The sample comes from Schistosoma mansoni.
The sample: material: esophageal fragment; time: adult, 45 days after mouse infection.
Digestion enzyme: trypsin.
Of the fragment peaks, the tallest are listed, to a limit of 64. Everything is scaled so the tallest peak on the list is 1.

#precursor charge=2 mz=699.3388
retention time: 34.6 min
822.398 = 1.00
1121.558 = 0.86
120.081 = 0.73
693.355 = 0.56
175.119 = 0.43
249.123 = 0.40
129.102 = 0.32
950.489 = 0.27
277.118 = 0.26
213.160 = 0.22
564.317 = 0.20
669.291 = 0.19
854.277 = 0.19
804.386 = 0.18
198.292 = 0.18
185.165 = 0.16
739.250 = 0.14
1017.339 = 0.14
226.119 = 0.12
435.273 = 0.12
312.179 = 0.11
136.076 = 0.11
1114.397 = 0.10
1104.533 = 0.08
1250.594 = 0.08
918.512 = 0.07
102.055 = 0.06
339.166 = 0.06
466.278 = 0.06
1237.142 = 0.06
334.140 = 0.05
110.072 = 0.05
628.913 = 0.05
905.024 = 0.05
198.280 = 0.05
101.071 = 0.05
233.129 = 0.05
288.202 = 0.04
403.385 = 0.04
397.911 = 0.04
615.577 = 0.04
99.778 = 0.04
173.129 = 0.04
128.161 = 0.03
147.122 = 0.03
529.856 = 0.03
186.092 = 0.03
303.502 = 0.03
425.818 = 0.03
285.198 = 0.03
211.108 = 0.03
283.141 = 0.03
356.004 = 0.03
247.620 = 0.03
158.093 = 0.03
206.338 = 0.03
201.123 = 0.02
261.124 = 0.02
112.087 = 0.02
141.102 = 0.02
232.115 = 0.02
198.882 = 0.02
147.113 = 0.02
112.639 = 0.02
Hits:
1. FEGNKEEEFIR (secure, 99%)
Precursor mass error: +0.5 ppm
Bonds covered: 10 of 10
Precursor neutral mass: 1396.663 Da
Marked peaks:
175.119,y1+ +R
288.202,y2+ +I
435.273,y3+ +F
564.317,y4+ +E
693.355,y5+ +E
822.398,y6+ +E
950.489,y7+ +K
1121.558,y9+ +GN
1250.594,y10+ +E
277.118,b2+ +FE
334.140,b3+ +G
158.093,y1-NH3+
804.386,y6-H2O+
1104.533,y9-NH3+
249.123,a2+
102.055,immonium E
112.087,immonium R-NH3
120.081,immonium F